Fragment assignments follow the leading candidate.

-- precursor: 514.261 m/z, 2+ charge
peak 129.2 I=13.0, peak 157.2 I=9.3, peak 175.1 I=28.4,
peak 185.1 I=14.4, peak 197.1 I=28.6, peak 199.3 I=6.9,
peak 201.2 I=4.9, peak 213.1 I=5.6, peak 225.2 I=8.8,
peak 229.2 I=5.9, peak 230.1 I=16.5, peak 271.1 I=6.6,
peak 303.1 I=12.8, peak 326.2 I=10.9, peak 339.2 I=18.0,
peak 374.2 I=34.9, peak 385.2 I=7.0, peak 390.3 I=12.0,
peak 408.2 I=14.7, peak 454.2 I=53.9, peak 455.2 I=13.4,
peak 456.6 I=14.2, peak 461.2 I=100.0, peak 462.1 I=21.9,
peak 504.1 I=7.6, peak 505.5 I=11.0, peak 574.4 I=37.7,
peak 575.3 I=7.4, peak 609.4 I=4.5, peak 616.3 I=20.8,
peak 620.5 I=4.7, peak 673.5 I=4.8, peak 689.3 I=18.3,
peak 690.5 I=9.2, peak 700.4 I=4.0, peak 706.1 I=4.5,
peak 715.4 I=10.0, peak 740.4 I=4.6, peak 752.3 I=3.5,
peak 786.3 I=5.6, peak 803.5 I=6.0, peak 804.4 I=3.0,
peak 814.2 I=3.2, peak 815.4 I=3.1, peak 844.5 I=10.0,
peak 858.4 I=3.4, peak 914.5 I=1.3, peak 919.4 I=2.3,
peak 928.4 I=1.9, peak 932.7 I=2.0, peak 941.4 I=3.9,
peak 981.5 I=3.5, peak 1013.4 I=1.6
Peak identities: 175.1 = y1, 197.1 = a2, 225.2 = b2, 303.1 = y2, 339.2 = b3, 374.2 = y3, 454.2 = b4, 455.2 = b4 M+1, 461.2 = y4, 462.1 = y4 M+1, 505.5 = precursor-H2O++, 574.4 = y5, 575.3 = y5 M+1, 689.3 = y6, 690.5 = y6 M+1, 786.3 = y7-NH3, 803.5 = y7, 804.4 = y7 M+1
Sequence: (-17.03)-QINDLSAQR - low; or (-17.03)-QLNDLSAQR - low
Measured neutral mass: 1026.507 Da

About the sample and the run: The sample is from Danio rerio. Embryos dissociated with collagenase I; exosomes isolated from supernatant by ultracentrifugation; GFP-trap enrichment; nanoLC C18 100 min gradient on Orbitrap Fusion, HCD with ion trap MS2. The proteins were cleaved with trypsin. The instrument was LTQ Orbitrap, and the fragmentation method was HCD. MS2 resolution: low (0.5 m/z tolerance).